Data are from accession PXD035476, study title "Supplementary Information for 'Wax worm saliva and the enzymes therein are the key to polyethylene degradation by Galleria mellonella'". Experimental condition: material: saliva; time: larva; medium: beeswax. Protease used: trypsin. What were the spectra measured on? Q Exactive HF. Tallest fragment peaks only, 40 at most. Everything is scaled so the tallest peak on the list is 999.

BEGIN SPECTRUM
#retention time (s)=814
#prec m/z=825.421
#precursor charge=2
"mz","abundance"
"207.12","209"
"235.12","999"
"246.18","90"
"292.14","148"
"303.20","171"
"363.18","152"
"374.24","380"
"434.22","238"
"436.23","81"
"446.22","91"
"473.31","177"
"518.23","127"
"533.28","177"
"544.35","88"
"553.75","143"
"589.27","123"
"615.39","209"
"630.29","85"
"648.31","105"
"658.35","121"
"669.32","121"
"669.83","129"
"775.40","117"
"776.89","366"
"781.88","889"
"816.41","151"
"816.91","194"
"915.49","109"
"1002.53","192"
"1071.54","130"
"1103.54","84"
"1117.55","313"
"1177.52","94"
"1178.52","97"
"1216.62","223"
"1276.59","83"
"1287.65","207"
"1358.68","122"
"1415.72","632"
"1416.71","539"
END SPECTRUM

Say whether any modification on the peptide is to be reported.
No, nothing to report.

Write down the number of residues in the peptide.
Length: 18 residues.

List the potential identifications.
#1 PHGAAVDSNADAAVAGVK (firm, 99%)

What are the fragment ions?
{"207.12": "a2", "235.12": "b2", "246.18": "y2", "292.14": "b3", "303.20": "y3", "363.18": "b4", "374.24": "y4", "434.22": "b5", "473.31": "y5", "518.23": "b11^2", "533.28": "b6", "544.35": "y6", "553.75": "b12^2", "589.27": "b13^2", "615.39": "y7", "630.29": "b7-H2O", "648.31": "b7", "776.89": "y17^2", "816.41": "parent-H2O^2", "816.91": "parent-NH3^2", "915.49": "y10", "1002.53": "y11", "1117.55": "y12", "1177.52": "b13", "1178.52": "b13 iso1", "1216.62": "y13", "1276.59": "b14", "1287.65": "y14", "1358.68": "y15", "1415.72": "y16"}

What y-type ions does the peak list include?
y2, y3, y4, y5, y6, y7, y10, y11, y12, y13, y14, y15, y16 and y17.

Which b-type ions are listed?
b2, b3, b4, b5, b6, b7, b11, b12, b13 and b14.